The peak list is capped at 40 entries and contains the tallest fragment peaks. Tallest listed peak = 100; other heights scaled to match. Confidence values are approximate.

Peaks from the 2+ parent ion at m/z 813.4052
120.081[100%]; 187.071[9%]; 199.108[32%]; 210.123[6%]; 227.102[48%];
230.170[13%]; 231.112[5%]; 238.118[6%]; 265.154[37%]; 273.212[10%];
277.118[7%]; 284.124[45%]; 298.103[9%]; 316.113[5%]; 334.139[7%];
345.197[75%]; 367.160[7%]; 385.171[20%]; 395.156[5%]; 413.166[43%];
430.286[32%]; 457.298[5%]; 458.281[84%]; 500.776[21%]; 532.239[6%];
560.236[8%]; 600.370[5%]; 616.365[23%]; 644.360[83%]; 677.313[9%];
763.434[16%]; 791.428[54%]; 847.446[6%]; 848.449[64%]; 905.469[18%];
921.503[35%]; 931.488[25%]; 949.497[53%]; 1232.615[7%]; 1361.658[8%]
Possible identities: {"[TMT6plex]-DIWFGTPEGEFV": "99%"}
Elemental formula: C75[13C]4H109N14[15N]O22; Calculated mass: 1624.7976 Da; Precursor error: -1.1 ppm; Backbone bonds with an ion: 8 of 11; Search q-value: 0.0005; Protein: Malate dehydrogenase, cytoplasmic (MDH1, P40925); Measured neutral mass: 1624.796 Da; Cleavage: one end was not made by the enzyme
Annotated peaks:
265.154	y2
677.313	y6
345.197	b1
458.281	b2
644.360	b3
791.428	b4
848.449	b5
949.497	b6
1232.615	b9
1361.658	b10
931.488	b6-H2O
430.286	a2
616.365	a3
763.434	a4
921.503	a6
187.071	internal EG
199.108	internal TP
227.102	internal PE
277.118	internal EF
284.124	internal PEG
298.103	internal EGE-H2O
316.113	internal EGE
334.139	internal GEF
385.171	internal GTPE
413.166	internal PEGE
560.236	internal PEGEF
120.081	F immonium
230.170	intact tag

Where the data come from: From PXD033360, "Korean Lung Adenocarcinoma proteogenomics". The specimen is from Homo sapiens. Sample details: material: lung tissue; clinical group: never-smoker lung adenocarcinoma without EGFR or ALK alteration; extract: tryptic peptides, high-pH reversed-phase fraction, global proteome; fraction: 11. Peptides were produced with trypsin as the protease. Spectra were recorded on Q Exactive using HCD fragmentation.